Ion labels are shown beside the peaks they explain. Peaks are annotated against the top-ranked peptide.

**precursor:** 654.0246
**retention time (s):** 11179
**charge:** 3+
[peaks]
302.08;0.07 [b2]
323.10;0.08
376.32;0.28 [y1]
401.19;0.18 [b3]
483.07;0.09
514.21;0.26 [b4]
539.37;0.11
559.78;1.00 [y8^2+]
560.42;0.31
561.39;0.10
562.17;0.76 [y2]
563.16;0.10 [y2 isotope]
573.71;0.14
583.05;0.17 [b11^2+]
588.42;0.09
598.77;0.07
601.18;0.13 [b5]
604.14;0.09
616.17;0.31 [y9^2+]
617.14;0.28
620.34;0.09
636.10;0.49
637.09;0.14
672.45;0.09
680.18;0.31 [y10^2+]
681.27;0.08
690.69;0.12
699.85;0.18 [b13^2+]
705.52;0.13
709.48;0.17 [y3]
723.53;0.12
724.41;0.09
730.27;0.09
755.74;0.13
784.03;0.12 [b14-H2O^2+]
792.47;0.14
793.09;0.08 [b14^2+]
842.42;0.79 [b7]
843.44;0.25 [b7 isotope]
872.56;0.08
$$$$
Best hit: [+42.0106]-MQVLSQLPGPASFWK[+229.1629]
Match probability: 0.99
Modified residues: acetylation on the N-terminus and a TMT 6/10/11-plex tag on K15 | Chemical formula: C89[13C]4H143N20[15N]O23S | Explained intensity: 62% | Bonds covered: 10 of 14 | From protein: Aminoacyl-histidine dipeptidase (PAPYR_5756, A0ABQ8UM35) | Location: 1-15 | Measured neutral mass: 1959.052 Da

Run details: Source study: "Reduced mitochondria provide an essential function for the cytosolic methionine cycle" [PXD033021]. organism=Paratrimastix pyriformis. The protein sample was treated with trypsin for digestion. Instrument: Orbitrap Fusion, CID. The fragment scans are low resolution (about ±0.5 m/z).